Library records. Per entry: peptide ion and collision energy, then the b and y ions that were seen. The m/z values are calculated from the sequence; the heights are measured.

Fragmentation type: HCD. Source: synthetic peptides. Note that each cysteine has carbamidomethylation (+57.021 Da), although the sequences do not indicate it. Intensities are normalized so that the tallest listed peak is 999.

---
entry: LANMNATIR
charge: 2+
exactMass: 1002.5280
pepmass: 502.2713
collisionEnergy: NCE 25
msms:
  890.451: 330  # y8
  819.414: 999  # y7
  705.371: 320  # y6
  615.292: 20  # b6
  574.331: 539  # y5
  544.255: 20  # b5
  460.288: 200  # y4
  445.729: 70  # y8++
  430.212: 40  # b4
  410.211: 220  # y7++
  389.251: 130  # y3
  353.189: 30  # y6++
  299.171: 270  # b3
  288.203: 50  # y2
  185.128: 480  # b2
  175.119: 80  # y1

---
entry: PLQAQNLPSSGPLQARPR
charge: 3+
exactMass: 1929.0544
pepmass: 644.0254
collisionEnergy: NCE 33
msms:
  1165.644: 80  # y11
  917.008: 340  # y17++
  860.466: 949  # y16++
  796.437: 999  # y15++
  765.425: 40  # b7
  760.918: 400  # y14++
  696.889: 430  # y13++
  652.341: 70  # b6
  639.867: 200  # y12++
  583.325: 889  # y11++
  534.799: 40  # y10++
  491.283: 40  # y9++
  447.767: 30  # y8++
  410.240: 80  # b4
  339.203: 310  # b3
  272.172: 80  # y2
  211.144: 250  # b2
  175.119: 60  # y1

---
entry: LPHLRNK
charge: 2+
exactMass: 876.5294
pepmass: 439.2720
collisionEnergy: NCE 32
msms:
  764.453: 230  # y6
  731.431: 10  # b6
  667.400: 559  # y5
  530.341: 400  # y4
  417.257: 90  # y3
  382.730: 999  # y6++
  366.219: 40  # b6++
  348.203: 50  # b3
  334.204: 959  # y5++
  261.156: 30  # y2
  211.144: 80  # b2
  147.113: 20  # y1

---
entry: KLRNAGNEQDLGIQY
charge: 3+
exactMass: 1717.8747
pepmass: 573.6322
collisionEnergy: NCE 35
msms:
  1296.666: 60  # b12
  1126.560: 70  # b10
  1011.533: 30  # b9
  883.474: 70  # b8
  769.408: 50  # b14++
  754.432: 50  # b7
  705.378: 200  # b13++
  648.836: 999  # b12++
  620.326: 230  # b11++
  583.367: 20  # b5
  563.784: 939  # b10++
  512.330: 50  # b4
  506.270: 110  # b9++
  442.241: 90  # b8++
  398.287: 20  # b3
  377.720: 20  # b7++
  310.140: 150  # y2
  182.081: 919  # y1

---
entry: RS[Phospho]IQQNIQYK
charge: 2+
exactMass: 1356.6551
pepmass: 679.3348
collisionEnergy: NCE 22
msms:
  1211.557: 539  # b9
  1048.494: 979  # b8
  1034.563: 200  # y8
  921.479: 270  # y7
  920.435: 669  # b7
  807.351: 320  # b6
  793.420: 200  # y6
  693.308: 160  # b5
  665.362: 260  # y5
  606.282: 260  # b9++
  565.249: 210  # b4
  551.319: 210  # y4
  524.750: 210  # b8++
  460.721: 230  # b7++
  438.235: 470  # y3
  324.107: 190  # b2
  310.176: 999  # y2
  147.113: 370  # y1

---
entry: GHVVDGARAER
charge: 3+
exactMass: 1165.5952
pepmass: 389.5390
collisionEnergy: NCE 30
msms:
  508.251: 20  # b5
  486.765: 999  # y9++
  437.230: 480  # y8++
  387.696: 80  # y7++
  375.199: 40  # y3
  330.183: 699  # y6++
  294.156: 100  # b3
  195.088: 579  # b2
  175.119: 100  # y1

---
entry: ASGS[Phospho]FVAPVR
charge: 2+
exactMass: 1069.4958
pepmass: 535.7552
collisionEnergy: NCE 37
msms:
  688.414: 200  # y6
  541.346: 699  # y5
  442.277: 999  # y4
  371.240: 430  # y3
  274.187: 10  # y2
  216.098: 10  # b3
  175.119: 170  # y1
  159.076: 90  # b2